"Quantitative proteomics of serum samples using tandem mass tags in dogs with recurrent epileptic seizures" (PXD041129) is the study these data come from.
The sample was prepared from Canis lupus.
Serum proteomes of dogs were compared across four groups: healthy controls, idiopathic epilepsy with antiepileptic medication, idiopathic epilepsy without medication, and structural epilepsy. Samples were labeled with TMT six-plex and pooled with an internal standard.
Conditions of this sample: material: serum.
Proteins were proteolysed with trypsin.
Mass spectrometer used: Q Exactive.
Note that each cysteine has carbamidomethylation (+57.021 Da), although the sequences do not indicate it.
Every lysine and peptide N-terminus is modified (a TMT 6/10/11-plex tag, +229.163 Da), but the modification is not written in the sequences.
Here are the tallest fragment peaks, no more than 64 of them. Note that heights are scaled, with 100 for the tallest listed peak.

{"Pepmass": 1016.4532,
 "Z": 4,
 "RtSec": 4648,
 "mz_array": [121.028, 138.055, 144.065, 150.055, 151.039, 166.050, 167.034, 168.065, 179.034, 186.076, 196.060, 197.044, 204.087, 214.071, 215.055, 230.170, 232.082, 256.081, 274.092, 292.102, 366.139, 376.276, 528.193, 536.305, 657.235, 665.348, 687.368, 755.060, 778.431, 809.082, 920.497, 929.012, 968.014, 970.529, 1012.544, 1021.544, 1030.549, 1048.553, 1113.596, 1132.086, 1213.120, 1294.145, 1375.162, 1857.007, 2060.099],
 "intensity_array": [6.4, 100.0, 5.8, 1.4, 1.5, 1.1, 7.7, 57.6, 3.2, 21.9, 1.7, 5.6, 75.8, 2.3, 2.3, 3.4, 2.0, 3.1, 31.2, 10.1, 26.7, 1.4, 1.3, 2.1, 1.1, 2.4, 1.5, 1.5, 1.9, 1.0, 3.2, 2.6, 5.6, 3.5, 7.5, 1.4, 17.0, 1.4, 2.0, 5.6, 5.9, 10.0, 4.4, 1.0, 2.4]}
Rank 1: N[+2204.7724]LTWTPHIECK at M+1 (prob. 90%)
Chemical formula: C162[13C]8H271N25[15N]2O83S; Explained intensity: 88%; Backbone bonds with an ion: 6 of 10; Precursor neutral mass: 4061.784 Da (M+1 peak)
Marked peaks:
oxonium HexNAc fragment 138.055
oxonium HexNAc fragment 144.065
oxonium HexNAc-2H2O 168.065
oxonium HexNAc-H2O 186.076
oxonium HexNAc 204.087
whole tag 230.170
oxonium NeuAc-H2O 274.092
oxonium NeuAc 292.102
oxonium HexHexNAc 366.139
y1 376.276
oxonium Hex2HexNAc 528.193
y2 536.305
oxonium HexHexNAcNeuAc 657.235
y3 665.348
Y1^3 687.368
Y2^3 755.060
y4 778.431
Y3^3 809.082
Y0^2 929.012
y6 1012.544
Y1^2 1030.549
y7 1113.596
Y2^2 1132.086
Y3^2 1213.120
Y4^2 1294.145
Y5^2 1375.162
Y0 1857.007
Y1 2060.099